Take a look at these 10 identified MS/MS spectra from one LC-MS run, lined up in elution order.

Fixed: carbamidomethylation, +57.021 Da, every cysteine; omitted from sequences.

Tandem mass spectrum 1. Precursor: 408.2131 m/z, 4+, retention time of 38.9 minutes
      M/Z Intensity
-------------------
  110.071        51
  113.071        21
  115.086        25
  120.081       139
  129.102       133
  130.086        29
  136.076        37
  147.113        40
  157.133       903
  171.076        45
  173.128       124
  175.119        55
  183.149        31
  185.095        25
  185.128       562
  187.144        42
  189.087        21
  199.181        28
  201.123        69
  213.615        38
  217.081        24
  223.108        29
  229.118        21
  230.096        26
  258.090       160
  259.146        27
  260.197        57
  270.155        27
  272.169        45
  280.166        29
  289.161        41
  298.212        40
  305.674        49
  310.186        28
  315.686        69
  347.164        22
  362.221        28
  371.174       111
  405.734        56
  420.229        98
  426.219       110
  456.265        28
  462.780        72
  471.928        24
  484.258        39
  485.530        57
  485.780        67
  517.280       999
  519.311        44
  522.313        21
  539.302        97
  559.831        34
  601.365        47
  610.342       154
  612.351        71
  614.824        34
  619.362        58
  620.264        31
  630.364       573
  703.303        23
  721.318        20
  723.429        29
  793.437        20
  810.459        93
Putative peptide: TDGKGDFVSLALHNR
Confidence: almost certain
Assigned peaks:
immonium H 110.071
immonium F 120.081
y_1 175.119
a_2 189.087
y_3^2 213.615
b_2 217.081
y_4^2 270.155
y_2 289.161
y_5^2 305.674
y_6^2 362.221
y_7^2 405.734
y_3 426.219
y_13^3 471.928
y_4 539.302
y_5 610.342
y_11^2 614.824
b_7-H2O 703.303
b_7 721.318
y_6 723.429
y_7-NH3 793.437
y_7 810.459

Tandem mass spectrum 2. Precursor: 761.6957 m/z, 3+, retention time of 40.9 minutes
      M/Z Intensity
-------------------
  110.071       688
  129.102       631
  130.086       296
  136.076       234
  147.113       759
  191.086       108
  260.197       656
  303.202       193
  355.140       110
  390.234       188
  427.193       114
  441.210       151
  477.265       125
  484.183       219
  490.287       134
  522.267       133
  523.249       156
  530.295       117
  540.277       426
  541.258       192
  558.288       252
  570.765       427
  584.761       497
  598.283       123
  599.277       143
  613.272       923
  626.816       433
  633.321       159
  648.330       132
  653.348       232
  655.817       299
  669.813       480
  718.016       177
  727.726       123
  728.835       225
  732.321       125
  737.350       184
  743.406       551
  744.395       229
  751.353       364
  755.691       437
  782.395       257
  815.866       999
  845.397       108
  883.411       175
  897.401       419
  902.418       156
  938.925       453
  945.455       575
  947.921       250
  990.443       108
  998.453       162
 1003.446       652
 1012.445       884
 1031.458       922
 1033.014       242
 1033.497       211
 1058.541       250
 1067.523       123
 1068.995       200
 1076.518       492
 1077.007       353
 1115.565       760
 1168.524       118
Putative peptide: MSGNGRELGEHGLYEYTELK
Confidence: almost certain
Assigned peaks:
immonium H 110.071
y_1-H2O 129.102
y_1-NH3 130.086
immonium Y 136.076
y_1 147.113
a_2 191.086
y_2 260.197
y_4 490.287
y_9^2 558.288
b_11^2 584.761
b_12^2 613.272
y_10^2 626.816
y_5 653.348
b_13^2 669.813
y_19^3 718.016
b_7 732.321
b_14^2 751.353
precursor-H2O^3 755.691
y_6 782.395
b_15^2 815.866
b_8 845.397
b_16^2 897.401
b_9 902.418
b_17-H2O^2 938.925
y_7 945.455
b_17^2 947.921
b_18-H2O^2 1003.446
b_18^2 1012.445
b_10 1031.458
y_18^2 1033.014
y_8 1058.541
y_19-H2O^2 1067.523
b_19^2 1068.995
y_19^2 1076.518
y_9 1115.565
b_11 1168.524

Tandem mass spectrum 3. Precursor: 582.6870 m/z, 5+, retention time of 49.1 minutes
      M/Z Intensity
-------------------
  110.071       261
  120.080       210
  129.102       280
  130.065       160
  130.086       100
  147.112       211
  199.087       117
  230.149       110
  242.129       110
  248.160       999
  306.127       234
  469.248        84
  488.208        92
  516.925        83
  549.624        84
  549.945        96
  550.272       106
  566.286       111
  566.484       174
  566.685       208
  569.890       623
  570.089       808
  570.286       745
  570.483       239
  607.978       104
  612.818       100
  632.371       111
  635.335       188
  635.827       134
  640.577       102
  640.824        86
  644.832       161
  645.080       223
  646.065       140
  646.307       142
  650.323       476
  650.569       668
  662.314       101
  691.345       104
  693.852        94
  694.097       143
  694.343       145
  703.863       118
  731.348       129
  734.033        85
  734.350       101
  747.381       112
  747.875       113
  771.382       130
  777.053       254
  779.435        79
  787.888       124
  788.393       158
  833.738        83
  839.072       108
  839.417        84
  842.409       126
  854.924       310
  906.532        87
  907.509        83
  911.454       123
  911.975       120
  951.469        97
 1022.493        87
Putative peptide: M[Oxidation]WENRQNLLSQSHAYQQFLRDTK
Confidence: almost certain
Assigned peaks:
immonium H 110.071
immonium F 120.080
y_1-H2O 129.102
y_1-NH3 130.086
y_1 147.112
y_2-H2O 230.149
y_2 248.160
a_2 306.127
b_7^2 488.208
precursor-CH4SO^5 569.890
precursor-CH4SO^5 isotope 570.089
y_14^3 570.286
y_15^3 607.978
y_5 632.371
y_10^2 635.335
y_11^2 703.863
y_12^2 747.381
y_6 779.435
y_14^2 854.924
y_7 907.509
y_15^2 911.454

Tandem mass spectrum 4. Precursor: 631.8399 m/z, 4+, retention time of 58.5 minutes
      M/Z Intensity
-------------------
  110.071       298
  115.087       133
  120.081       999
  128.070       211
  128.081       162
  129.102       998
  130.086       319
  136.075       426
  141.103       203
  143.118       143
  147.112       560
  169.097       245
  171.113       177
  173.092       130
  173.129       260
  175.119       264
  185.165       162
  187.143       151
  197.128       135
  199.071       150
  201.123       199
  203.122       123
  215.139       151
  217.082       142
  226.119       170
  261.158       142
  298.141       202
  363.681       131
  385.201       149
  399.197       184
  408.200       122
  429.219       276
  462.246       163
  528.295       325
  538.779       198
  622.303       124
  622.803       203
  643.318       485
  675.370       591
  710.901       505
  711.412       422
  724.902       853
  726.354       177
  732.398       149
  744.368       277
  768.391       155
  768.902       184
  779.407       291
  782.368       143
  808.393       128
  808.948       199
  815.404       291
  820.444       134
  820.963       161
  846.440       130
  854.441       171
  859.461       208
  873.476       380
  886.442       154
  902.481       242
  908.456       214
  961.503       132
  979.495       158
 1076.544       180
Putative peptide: VRAGGPGLERAEVGVPAEFGIWTR
Confidence: highly likely
Assigned peaks:
b_2-NH3^2 120.081
y_1 175.119
int PAE 298.141
y_3 462.246
y_9^2 538.779
b_14^2 675.370
b_15^2 724.902
y_6 779.407
b_17^2 808.948
b_9-NH3 820.444
b_18^2 873.476
y_7 908.456
y_8-H2O 961.503
y_8 979.495
y_9 1076.544

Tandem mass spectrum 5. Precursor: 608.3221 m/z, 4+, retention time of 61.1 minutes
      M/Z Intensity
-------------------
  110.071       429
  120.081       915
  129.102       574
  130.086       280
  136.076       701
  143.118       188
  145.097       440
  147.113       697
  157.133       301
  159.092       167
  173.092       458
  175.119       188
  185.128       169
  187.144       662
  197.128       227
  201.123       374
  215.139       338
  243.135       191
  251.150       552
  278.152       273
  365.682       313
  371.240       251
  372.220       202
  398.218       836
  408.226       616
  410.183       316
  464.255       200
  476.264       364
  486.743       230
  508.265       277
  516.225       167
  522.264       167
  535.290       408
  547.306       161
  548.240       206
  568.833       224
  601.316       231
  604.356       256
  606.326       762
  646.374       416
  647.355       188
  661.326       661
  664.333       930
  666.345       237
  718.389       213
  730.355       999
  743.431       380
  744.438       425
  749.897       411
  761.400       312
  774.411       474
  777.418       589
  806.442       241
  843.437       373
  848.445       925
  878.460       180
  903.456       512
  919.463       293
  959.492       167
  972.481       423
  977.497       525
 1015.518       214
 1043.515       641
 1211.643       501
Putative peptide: TAIGSFNGALSTVPVHEMGTTVIK
Confidence: highly likely
Assigned peaks:
immonium H 110.071
immonium F 120.081
y_1-H2O 129.102
y_1-NH3 130.086
a_2 145.097
y_1 147.113
b_2 173.092
y_9^2 508.265
y_11^2 606.326
b_8-H2O 730.355
y_14^2 749.897
y_15^2 806.442
y_8 878.460
y_9 1015.518
y_11 1211.643
Looks chimeric with: TIRPM[Oxidation]DIEAIEASVMK, charge 3, m/z 607.31; its peaks: b_2 215.139, y_2 278.152, b_3 371.240, y_4 464.255, y_5 535.290, y_6 664.333, y_7 777.418, b_7 843.437, b_8 972.481, y_9 977.497, b_9 1043.515

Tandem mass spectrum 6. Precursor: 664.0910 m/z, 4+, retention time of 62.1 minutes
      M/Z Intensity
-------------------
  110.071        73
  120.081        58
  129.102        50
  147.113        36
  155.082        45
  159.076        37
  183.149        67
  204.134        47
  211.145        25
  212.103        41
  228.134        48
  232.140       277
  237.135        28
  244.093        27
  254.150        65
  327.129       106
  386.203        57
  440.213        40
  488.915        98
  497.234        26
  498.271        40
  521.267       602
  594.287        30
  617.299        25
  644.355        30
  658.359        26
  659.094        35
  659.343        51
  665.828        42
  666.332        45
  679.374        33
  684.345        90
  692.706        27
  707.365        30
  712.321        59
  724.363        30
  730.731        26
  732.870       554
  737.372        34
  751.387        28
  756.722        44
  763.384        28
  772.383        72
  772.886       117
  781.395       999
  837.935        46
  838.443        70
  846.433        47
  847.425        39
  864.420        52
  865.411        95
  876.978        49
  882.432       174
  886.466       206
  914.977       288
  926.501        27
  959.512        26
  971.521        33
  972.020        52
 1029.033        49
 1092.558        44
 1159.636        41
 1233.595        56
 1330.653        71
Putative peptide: ASLNPNDLGPLPPGWEERIHLDGR
Confidence: almost certain
Assigned peaks:
immonium H 110.071
int GP 155.082
b_2 159.076
int PL-CO 183.149
int PL 211.145
int NP 212.103
int LN 228.134
y_2 232.140
b_3-H2O 254.150
int PND 327.129
b_4 386.203
int PNDL 440.213
y_12^3 488.915
int PNDLG 497.234
y_8^2 498.271
y_13^3 521.267
int PNDLGP 594.287
y_11^2 684.345
b_7 712.321
y_19^3 724.363
y_12^2 732.870
y_20^3 756.722
y_13-H2O^2 772.383
y_13-NH3^2 772.886
y_13^2 781.395
y_14^2 837.935
y_14^2 isotope 838.443
b_9-H2O 864.420
b_9-NH3 865.411
b_9 882.432
y_15^2 886.466
y_16^2 914.977
y_17^2 971.521
y_17^2 isotope 972.020
b_19^2 1029.033
b_11 1092.558

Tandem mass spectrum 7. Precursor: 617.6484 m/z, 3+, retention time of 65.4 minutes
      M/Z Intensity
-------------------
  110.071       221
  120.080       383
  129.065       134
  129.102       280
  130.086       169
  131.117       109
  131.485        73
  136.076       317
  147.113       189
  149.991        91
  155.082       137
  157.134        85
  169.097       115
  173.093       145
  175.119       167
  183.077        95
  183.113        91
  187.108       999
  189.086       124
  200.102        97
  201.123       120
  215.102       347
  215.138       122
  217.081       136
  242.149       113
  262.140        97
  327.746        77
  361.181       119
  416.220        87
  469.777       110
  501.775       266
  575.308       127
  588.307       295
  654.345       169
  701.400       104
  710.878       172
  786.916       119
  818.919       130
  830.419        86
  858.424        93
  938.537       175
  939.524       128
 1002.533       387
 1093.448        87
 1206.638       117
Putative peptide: DVSELTGFPEM[Oxidation]LGGRVK
Confidence: highly likely
Assigned peaks:
immonium F 120.080
y_1-H2O 129.102
y_1-NH3 130.086
y_1 147.113
a_2 187.108
int SE-CO 189.086
b_2 215.102
int LT 215.138
int SE 217.081
y_9-CH4SO^2 469.777
y_9^2 501.775
y_10^2 575.308
y_12^2 654.345
y_13^2 710.878
y_15^2 818.919
y_9-CH4SO 938.537
y_9 1002.533
y_11 1206.638

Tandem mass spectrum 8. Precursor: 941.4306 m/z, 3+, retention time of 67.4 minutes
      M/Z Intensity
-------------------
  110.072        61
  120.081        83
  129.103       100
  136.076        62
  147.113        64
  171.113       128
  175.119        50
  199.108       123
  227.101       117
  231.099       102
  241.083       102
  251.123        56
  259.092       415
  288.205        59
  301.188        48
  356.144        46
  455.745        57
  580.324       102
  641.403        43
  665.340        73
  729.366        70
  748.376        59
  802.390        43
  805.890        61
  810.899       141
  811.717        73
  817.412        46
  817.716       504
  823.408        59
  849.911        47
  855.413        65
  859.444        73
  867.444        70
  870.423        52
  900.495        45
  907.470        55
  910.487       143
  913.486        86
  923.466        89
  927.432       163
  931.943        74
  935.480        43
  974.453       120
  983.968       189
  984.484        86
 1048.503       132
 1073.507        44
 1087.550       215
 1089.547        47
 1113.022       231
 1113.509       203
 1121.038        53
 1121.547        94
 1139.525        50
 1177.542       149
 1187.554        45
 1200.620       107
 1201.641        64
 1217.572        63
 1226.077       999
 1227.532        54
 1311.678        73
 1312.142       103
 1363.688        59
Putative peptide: EEIPEEELNEDVEEIDHAERELR
Confidence: highly likely
Assigned peaks:
immonium H 110.072
y_1 175.119
int PE-CO 199.108
int PE 227.101
a_2 231.099
b_2-H2O 241.083
b_2 259.092
y_2 288.205
int PEE 356.144
y_7^2 455.745
y_12^2 748.376
y_13^2 805.890
y_20^3 817.716
y_21^3 855.413
y_14^2 870.423
y_7 910.487
y_15^2 927.432
y_16^2 983.968
y_17^2 1048.503
y_18^2 1113.022
y_19^2 1177.542
y_20-NH3^2 1217.572
y_20^2 1226.077

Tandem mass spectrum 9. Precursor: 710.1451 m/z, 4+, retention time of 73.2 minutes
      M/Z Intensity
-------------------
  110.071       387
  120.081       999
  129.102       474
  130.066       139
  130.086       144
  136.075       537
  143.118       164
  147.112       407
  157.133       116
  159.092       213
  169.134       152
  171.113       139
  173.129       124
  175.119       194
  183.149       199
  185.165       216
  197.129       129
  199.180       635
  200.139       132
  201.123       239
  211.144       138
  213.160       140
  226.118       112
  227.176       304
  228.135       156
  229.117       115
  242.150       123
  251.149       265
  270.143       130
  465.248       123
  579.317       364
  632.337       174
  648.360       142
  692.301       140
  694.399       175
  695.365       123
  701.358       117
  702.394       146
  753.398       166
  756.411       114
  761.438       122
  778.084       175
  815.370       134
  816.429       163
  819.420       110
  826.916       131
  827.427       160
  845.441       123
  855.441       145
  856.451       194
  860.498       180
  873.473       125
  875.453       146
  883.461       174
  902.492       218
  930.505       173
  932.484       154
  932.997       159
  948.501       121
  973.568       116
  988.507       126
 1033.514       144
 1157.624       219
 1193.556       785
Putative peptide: LHVDPENFRLLGNM[Oxidation]IVIVLGHHLGK
Confidence: highly likely
Assigned peaks:
immonium H 110.071
immonium F 120.081
y_1-H2O 129.102
y_1-NH3 130.086
y_1 147.112
b_2 251.149
b_4 465.248
y_6 648.360
b_13^2 753.398
y_7 761.438
b_14^2 826.916
y_8 860.498
b_15^2 883.461
b_16^2 932.997

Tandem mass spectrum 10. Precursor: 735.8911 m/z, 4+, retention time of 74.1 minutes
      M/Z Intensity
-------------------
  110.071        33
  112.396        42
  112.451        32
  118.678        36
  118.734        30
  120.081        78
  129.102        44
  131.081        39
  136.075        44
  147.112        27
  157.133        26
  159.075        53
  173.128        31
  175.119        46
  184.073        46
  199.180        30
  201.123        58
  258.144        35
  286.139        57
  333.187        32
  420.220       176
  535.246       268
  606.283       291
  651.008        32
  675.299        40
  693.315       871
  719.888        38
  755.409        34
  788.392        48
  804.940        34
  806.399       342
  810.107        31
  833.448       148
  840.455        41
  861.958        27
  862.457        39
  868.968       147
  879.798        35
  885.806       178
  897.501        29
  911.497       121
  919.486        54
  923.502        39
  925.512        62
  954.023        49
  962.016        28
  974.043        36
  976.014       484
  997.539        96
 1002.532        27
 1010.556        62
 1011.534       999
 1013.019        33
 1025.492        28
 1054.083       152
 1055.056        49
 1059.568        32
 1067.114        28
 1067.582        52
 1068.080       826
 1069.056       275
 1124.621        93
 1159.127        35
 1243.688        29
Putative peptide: DGLGGLPDIVRDRVTSAVEALLSADSASR
Confidence: almost certain
Assigned peaks:
int SA-CO 131.081
int SA 159.075
int VT-CO 173.128
y_1 175.119
int VT 201.123
a_3 258.144
b_3 286.139
y_3 333.187
y_4 420.220
y_5 535.246
y_6 606.283
b_19^3 651.008
y_7-H2O 675.299
y_7 693.315
y_8-H2O 788.392
y_8 806.399
b_17^2 861.958
b_17^2 isotope 862.457
y_26^3 885.806
b_18^2 911.497
y_9 919.486
y_27^3 923.502
b_19^2 976.014
y_19^2 1002.532
b_20^2 1011.534
b_21-NH3^2 1059.568
b_21^2 1068.080
b_22^2 1124.621
b_23-H2O^2 1159.127

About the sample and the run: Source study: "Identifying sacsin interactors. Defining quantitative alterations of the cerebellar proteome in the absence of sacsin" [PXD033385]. Organisms in this study: Homo sapiens and Mus musculus. Sample conditions: strain: C57BL/6; material: cerebellum; genotype: wild type; extract: whole tissue lysate (8 M urea); method: Orbitrap Exploris 480. The digest was prepared with trypsin. MS/MS fragmentation: HCD.